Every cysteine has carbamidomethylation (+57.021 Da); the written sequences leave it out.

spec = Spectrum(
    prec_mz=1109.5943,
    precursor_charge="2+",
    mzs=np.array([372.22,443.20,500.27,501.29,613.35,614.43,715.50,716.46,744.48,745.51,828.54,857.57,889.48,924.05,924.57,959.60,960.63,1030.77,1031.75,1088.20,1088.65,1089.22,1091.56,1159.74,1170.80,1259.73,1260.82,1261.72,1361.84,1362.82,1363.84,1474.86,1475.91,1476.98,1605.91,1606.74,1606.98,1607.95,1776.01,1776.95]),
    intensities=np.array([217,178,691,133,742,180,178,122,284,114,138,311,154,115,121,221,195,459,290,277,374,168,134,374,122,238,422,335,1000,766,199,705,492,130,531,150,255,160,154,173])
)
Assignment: (+43.01)-AASVAGLMITTEAMITELPKK (confidence 85%) / other (confidence 15%)
Precursor error: -0.4 ppm
Intensity explained: 80%
From protein: Chaperonin GroEL (groEL, A0A1E7YW66)
Protein positions: 507-527
Protein's organism: Acidithiobacillus caldus
Neutral mass: 2217.174 Da
Stretches of unproven order: A1-V4, E17-K21
Assigned peaks:
372.22 b(4) or y(3)
443.20 b(5)
500.27 b(6)
501.29 b(6) 13C
613.35 b(7)
614.43 y(5)
715.50 y(6)
744.48 b(8)
745.51 b(8) 13C
828.54 y(7)
857.57 b(9)
924.05 y(17) 2+
959.60 y(8)
1030.77 y(9)
1031.75 y(9) 13C
1159.74 y(10)
1259.73 b(13)
1260.82 y(11)
1261.72 y(11) 13C
1361.84 y(12)
1362.82 y(12) 13C
1474.86 y(13)
1475.91 y(13) 13C
1605.91 y(14)
1606.74 y(14) 13C
1776.01 y(16)
1776.95 y(16) 13C

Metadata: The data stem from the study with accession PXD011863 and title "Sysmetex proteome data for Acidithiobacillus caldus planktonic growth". The material is from Acidithiobacillus caldus. Experimental condition: material: planktonic cells. Protein cleavage by trypsin. The instrument was LTQ Orbitrap Elite. Fragment masses are of low resolution, good to about 0.5 m/z.